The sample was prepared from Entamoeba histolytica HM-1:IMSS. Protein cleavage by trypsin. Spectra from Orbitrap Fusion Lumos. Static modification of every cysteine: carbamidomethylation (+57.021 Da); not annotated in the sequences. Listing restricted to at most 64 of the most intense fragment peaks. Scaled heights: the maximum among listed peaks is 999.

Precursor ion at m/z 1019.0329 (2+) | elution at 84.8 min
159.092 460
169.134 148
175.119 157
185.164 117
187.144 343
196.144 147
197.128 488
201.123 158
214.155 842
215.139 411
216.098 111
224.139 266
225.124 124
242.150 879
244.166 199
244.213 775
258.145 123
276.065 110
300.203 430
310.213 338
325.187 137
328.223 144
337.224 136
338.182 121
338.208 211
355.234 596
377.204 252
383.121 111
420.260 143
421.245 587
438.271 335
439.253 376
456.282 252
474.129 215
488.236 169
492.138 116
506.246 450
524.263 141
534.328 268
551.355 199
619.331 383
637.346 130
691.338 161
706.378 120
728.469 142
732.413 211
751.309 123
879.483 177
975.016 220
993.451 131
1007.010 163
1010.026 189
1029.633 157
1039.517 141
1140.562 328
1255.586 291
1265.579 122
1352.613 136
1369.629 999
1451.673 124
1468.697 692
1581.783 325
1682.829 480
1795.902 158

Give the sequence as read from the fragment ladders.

Precursor (2+) at m/z 1019.0329: neutral mass 2036.051 Da.

y ladder, starting at 19.018 for water plus a proton, read from the C-terminus:
y 377.204: +358.186 = a stretch of undetermined residues
y 506.246: +129.042 = E
y 619.331: +113.085 = L/I
y 732.413: +113.082 = L/I
y 879.483: +147.070 = F
y 1039.517: +160.034 = C(+57.02)
y 1140.562: +101.045 = T
y 1255.586: +115.024 = D
y 1369.629: +114.043 = N
y 1468.697: +99.068 = V
y 1581.783: +113.086 = L/I
y 1682.829: +101.046 = T
y 1795.902: +113.073 = L/I
End of the y ladder to MH+: 241.16 = possibly L/I + Q

Here is the b series, read from the N-terminus and starting from a proton (1.007):
b2 242.150: +241.143 = possibly L/I + Q
b3 355.234: +113.084 = L/I
b4 456.282: +101.048 = T

Result: [gap 241.143]LTLVNDTCFLLE[gap 358.186], incomplete where a mass is shown. Mass does not tell L from I, so L stands for either.

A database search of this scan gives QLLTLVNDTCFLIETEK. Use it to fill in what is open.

241.143 Da is QL, whose residues add up to 241.143.
358.186 Da is TEK, whose residues add up to 358.185.
The whole peptide comes to 2036.050 Da, against 2036.051 measured.

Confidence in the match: high
What each peak is:
y3+ 377.204
y4+ 506.246
y5+ 619.331
y6+ 732.413
y7+ 879.483
y8+ 1039.517
y9+ 1140.562
y10+ 1255.586
y11+ 1369.629
y12+ 1468.697
y13+ 1581.783
y14+ 1682.829
y15+ 1795.902
b2+ 242.150
b3+ 355.234
b4+ 456.282
y2-H2O+ 258.145
y4-H2O+ 488.236
y11-NH3+ 1352.613
y12-NH3+ 1451.673
b2-H2O+ 224.139
b2-NH3+ 225.124
b3-H2O+ 337.224
b3-NH3+ 338.208
b4-H2O+ 438.271
b4-NH3+ 439.253
b5-H2O+ 551.355
a2+ 214.155
precursor-H2O++ 1010.026
int. LT-CO 187.144
int. LT-H2O 197.128
int. LT 215.139
int. LLT-H2O 310.213
int. LLT 328.223